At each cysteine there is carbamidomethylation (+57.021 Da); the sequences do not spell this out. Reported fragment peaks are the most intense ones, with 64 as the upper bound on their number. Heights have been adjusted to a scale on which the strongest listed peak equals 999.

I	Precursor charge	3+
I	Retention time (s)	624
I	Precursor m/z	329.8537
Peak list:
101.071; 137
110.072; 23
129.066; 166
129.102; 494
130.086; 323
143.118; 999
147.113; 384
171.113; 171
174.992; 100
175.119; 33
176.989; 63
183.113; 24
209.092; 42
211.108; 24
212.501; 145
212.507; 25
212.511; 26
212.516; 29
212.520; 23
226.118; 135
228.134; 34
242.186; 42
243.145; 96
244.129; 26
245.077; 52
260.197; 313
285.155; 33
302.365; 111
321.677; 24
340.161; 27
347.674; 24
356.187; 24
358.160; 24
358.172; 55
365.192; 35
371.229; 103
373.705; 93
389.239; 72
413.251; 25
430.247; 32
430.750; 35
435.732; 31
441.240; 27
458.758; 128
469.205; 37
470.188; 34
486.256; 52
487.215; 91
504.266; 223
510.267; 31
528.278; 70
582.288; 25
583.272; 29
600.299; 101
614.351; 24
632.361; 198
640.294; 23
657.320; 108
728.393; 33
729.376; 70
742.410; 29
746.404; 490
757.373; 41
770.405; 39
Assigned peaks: 147.113 [y1 +K]; 260.197 [y2 +L]; 389.239 [y3 +E]; 504.266 [y4 +D]; 632.361 [y5 +K]; 746.404 [y6 +N]; 373.705 [y6²⁺]; 430.247 [y7²⁺ +I]; 458.758 [y8²⁺ +G]; 129.066 [b2 +AG]; 129.102 [y1-H2O]; 130.086 [y1-NH3]; 242.186 [y2-H2O]; 371.229 [y3-H2O]; 486.256 [y4-H2O]; 614.351 [y5-H2O]; 728.393 [y6-H2O]; 729.376 [y6-NH3]; 365.192 [y6-NH3²⁺]; 582.288 [b6-NH3]; 101.071 [a2]; 143.118 [int. GI-CO]; 171.113 [int. GI]; 228.134 [int. IN]; 243.145 [int. NK]; 244.129 [int. KD]; 245.077 [int. DE]; 285.155 [int. GIN]; 358.160 [int. DEL]; 358.172 [int. NKD]; 413.251 [int. GINK]; 487.215 [int. NKDE]; 430.750 [y7²⁺ 13C]
Call: AGINKDELK
Assignment confidence: 99%
Monoisotopic mass: 986.5397 Da | Matched intensity: 77% | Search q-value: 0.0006 | Precursor neutral mass: 986.539 Da | Order taken from the database: none

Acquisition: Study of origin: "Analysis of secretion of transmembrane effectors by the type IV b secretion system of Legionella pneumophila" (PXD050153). The sample derives from Legionella pneumophila. Digestion was done with trypsin. Acquisition: HCD on Q Exactive.